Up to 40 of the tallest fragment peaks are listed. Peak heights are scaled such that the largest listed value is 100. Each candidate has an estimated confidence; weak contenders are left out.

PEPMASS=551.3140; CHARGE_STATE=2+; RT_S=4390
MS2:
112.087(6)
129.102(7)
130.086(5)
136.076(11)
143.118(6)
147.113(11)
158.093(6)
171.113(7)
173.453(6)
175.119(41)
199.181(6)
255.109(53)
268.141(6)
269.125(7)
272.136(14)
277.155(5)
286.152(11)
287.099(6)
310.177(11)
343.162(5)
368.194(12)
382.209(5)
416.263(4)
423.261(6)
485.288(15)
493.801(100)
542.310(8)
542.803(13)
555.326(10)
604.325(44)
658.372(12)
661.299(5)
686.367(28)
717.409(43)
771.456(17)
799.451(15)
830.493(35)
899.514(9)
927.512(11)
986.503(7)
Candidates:
- DRILGMLQR 0.99
Formula: C46H84N16O13S
Error: +0.9 ppm
Cleavages seen: 8 of 8
Organism: Fusobacterium nucleatum
Precursor neutral mass: 1100.613 Da
Peak annotations: 175.12 y1, 416.26 y3, 604.33 y5, 717.41 y6, 830.49 y7, 493.80 y8²⁺, 272.14 b2, 555.33 b5, 686.37 b6, 799.45 b7, 927.51 b8, 158.09 y1-NH3, 286.15 y2-NH3, 485.29 y8-NH3²⁺, 255.11 b2-NH3, 368.19 b3-NH3, 658.37 a6, 771.46 a7, 899.51 a8, 542.31 prec-H2O²⁺, 542.80 prec-NH3²⁺, 143.12 LG-CO internal, 171.11 LG internal, 112.09 immonium R-NH3

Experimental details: Material from Fusobacterium nucleatum subsp. nucleatum ATCC 23726 was analysed. Experimental condition: strain: ATCC 23726; material: cells; genome: NZ_CP028109.1. The enzyme used for digestion was trypsin. The mass spectrometer used was Orbitrap Fusion, with HCD as the fragmentation method.